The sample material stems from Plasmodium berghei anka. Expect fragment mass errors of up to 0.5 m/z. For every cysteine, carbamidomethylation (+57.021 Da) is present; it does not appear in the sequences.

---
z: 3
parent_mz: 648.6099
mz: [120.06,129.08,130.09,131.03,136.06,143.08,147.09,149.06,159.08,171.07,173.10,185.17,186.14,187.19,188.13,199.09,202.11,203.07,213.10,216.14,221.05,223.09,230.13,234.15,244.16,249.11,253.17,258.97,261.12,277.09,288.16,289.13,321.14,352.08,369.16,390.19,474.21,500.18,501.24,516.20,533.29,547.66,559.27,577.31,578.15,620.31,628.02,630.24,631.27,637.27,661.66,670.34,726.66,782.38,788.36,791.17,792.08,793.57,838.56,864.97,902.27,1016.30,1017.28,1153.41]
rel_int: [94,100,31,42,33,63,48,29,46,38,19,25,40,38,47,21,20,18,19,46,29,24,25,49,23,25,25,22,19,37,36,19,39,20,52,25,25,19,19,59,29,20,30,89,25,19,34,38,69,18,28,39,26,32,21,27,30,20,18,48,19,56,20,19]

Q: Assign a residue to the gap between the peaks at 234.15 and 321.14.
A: Here the gap is 86.99, a match for serine (S) with its residue mass of 87.03.

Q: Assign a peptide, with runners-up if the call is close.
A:
1. NTFELWHNNCCFSSK - confident, 99%

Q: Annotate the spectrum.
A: [(120.06, "immonium F"), (129.08, "y1-H2O"), (147.09, "y1"), (159.08, "immonium W"), (188.13, "a2"), (199.09, "b2-NH3"), (216.14, "b2"), (234.15, "y2"), (321.14, "y3"), (474.21, "b4-H2O"), (577.31, "y9++"), (670.34, "y10++"), (726.66, "y11++"), (788.36, "y6"), (791.17, "y12++ or b6"), (864.97, "y13++"), (902.27, "y7"), (1016.30, "y8"), (1017.28, "y8 13C"), (1153.41, "y9")]

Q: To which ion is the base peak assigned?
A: The peak at m/z 129.08 belongs to y1-H2O, i.e. the last residue (K), charge 1+ after loss of water.

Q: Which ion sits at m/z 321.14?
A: m/z 321.14 is assigned as y3, that is, the last 3 residues (SSK), charge 1+.

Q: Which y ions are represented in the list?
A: y1, y2, y3, y6, y7, y8, y9, y10, y11 and y13.